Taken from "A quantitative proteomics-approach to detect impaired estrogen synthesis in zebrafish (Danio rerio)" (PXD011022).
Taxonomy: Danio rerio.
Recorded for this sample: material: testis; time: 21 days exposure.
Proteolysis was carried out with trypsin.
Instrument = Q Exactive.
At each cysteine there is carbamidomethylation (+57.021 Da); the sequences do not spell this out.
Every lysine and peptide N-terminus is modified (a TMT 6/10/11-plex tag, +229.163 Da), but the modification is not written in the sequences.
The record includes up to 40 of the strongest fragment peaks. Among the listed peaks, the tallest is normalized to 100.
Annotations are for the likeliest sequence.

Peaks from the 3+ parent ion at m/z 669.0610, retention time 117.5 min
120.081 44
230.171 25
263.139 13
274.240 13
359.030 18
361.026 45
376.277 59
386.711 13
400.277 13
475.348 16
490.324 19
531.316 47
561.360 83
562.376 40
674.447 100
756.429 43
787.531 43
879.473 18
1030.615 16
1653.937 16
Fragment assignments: 376.277 (y1 +K), 475.348 (y2 +V), 562.376 (y3 +S), 490.324 (b2 +IF), 561.360 (b3 +A), 674.447 (b4 +I), 787.531 (b5 +I), 1030.615 (b8 +ADG), 120.081 (imm. F), 230.171 (intact tag)
Top hit: IFAIIADGVANESVK 0.99
Protein match: Importin-5 (kpnb3, B8JHR9)
Position in protein: 1034-1048
Order taken from the database: I1-F2, A6-G8, V9-E12